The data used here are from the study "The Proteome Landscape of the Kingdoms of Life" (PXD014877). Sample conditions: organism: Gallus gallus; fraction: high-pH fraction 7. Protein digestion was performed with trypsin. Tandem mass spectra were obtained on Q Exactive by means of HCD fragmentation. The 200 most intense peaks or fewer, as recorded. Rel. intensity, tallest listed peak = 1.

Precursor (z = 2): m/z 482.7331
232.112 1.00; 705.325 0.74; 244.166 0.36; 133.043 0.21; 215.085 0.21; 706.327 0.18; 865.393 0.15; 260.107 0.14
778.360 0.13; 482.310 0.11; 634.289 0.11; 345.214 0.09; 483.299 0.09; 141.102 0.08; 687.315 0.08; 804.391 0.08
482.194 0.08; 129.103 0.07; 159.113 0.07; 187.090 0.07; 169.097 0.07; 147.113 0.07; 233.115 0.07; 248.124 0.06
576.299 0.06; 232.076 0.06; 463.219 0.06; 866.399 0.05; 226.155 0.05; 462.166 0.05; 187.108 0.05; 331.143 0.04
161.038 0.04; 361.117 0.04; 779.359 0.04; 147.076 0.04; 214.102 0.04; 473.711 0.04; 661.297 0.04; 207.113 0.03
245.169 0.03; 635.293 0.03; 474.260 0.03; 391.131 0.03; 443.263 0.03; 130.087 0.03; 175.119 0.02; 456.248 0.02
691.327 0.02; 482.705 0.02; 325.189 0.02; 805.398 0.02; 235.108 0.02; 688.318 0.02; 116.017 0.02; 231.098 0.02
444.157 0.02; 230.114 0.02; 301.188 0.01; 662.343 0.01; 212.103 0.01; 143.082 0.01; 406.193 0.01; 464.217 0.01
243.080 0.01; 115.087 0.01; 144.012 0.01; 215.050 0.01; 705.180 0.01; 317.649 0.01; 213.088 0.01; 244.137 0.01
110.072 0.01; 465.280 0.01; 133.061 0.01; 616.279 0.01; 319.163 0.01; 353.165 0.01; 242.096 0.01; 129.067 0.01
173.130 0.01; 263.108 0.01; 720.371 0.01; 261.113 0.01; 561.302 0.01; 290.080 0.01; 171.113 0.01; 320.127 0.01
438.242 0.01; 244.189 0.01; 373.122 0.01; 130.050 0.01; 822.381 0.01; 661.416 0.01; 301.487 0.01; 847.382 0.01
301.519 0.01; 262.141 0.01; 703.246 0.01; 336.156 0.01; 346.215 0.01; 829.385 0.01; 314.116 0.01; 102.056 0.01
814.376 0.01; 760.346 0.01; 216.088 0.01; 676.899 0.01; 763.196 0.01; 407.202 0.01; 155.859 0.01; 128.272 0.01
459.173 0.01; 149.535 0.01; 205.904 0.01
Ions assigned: y1-H2O 129.103, y1-NH3 130.087, y1 147.113, a2 159.113, b2-H2O 169.097, b2 187.108, y5²⁺ 232.112, y2 262.141, y3 319.163, y4 406.193, y5 463.219, y6 576.299, y7 691.327, y8-H2O 760.346, y8 778.360, y8 isotope 779.359, y9-H2O 847.382, y9 865.393, y9 isotope 866.399
Top candidate: VSSDLGSGDK 0.99
Molecular formula: C38H65N11O18; Monoisotopic mass: 963.4509 Da; Mass error: +0.8 ppm; Intensity explained: 32%; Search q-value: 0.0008; Observed mass: 963.452 Da; Order taken from the database: none